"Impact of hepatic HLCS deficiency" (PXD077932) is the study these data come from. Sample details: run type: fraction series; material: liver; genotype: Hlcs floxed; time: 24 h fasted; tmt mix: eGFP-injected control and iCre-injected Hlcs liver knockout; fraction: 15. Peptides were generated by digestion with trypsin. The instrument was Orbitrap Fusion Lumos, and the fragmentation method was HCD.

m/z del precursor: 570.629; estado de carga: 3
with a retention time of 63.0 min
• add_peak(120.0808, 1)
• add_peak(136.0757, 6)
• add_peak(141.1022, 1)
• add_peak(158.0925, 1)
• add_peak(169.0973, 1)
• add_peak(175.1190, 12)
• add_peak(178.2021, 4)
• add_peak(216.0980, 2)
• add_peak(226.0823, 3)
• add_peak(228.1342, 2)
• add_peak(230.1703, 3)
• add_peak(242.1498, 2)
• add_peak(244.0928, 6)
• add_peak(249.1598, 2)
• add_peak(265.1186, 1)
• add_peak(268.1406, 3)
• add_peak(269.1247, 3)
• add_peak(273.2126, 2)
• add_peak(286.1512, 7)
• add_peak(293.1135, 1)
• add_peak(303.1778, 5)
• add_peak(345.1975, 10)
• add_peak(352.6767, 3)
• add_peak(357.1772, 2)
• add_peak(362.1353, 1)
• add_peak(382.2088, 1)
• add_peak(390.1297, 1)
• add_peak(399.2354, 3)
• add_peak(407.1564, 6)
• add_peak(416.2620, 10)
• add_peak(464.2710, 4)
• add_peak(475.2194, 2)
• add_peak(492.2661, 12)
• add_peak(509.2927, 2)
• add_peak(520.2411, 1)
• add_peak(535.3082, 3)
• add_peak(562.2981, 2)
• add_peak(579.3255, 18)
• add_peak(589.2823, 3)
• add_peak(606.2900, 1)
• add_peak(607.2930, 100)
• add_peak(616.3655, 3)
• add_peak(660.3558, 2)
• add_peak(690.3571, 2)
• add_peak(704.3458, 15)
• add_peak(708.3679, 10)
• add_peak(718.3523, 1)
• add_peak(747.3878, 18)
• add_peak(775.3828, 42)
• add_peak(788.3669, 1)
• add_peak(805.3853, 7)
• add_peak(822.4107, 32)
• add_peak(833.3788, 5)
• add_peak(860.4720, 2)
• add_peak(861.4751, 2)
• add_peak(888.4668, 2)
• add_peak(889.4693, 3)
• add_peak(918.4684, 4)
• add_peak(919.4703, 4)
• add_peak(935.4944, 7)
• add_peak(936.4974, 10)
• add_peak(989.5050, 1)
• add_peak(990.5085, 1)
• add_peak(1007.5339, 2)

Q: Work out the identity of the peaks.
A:
175.1190 y1 +R
303.1778 y2 +Q
416.2620 y3 +L
579.3255 y4 +Y
708.3679 y5 +E
822.4107 y6 +N
935.4944 y7 +I
345.1975 b1 +(tmt)-D
492.2661 b2 +F
607.2930 b3 +D
704.3458 b4 +P
775.3828 b5 +A
888.4668 b6 +I
158.0925 y1-NH3
286.1512 y2-NH3
399.2354 y3-NH3
562.2981 y4-NH3
690.3571 y5-H2O
805.3853 y6-NH3
918.4684 y7-NH3
989.5050 y8-NH3
589.2823 b3-H2O
464.2710 a2
747.3878 a5
860.4720 a6
141.1022 internal PA-CO
169.0973 internal PA
216.0980 internal NE-CO
226.0823 internal NE-H2O
228.1342 internal IN
242.1498 internal LQ
244.0928 internal NE
265.1186 internal EY-CO
293.1135 internal EY
357.1772 internal INE
407.1564 internal NEY
520.2411 internal INEY
120.0808 imm F
136.0757 imm Y
230.1703 intact tag
861.4751 a6 M+1
919.4703 y7-NH3 M+1

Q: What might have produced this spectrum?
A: (tmt)-DFDPAINEYLQR
Confidence: 99%

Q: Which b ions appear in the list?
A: b1, b2, b3, b4, b5 and b6.

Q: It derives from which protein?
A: Fructose-1,6-bisphosphatase 1 (Fbp1, Q9QXD6), residues 219 to 230; the same sequence is also encoded elsewhere (other genes: 1).

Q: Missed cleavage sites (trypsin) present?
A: There are none.

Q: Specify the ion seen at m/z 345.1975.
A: The ion b1 accounts for m/z 345.1975: the first residue (D), charge 1+.